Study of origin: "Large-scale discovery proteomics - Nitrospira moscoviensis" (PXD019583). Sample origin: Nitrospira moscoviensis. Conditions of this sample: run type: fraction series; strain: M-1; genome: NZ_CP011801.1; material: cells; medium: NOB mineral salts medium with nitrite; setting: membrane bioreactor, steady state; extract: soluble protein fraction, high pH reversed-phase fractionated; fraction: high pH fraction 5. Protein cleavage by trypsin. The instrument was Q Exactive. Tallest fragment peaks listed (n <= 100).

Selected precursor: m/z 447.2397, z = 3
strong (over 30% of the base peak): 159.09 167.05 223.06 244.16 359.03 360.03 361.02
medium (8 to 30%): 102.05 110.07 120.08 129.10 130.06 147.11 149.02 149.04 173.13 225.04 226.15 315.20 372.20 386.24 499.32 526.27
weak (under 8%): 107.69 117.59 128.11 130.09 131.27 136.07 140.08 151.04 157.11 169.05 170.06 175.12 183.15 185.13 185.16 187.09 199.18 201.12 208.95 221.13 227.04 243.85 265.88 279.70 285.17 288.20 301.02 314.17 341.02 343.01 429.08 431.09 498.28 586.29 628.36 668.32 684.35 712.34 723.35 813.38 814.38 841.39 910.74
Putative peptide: RQSPGWELAAPK
Assignment confidence: almost certain, 99%
Modified residues: none
Elemental formula: C60H94N18O17
Bond coverage: 9 of 11
Protein: Acetate--CoA ligase (acsA, A0A0K2GF43)
Protein positions: 222-233
Protein's organism: Nitrospira moscoviensis
Measured neutral mass: 1338.697 Da
Residues the ladder does not order: R1-Q2, P4-G5
Annotation: 147.11 (y1), 244.16 (y2), 315.20 (y3), 386.24 (y4), 499.32 (y5), 628.36 (y6), 285.17 (b2), 372.20 (b3), 526.27 (b5), 841.39 (b7), 129.10 (y1-H2O), 130.09 (y1-NH3), 226.15 (y2-H2O), 498.28 (a5), 314.17 (int(ELA)), 102.05 (imm E), 159.09 (imm W)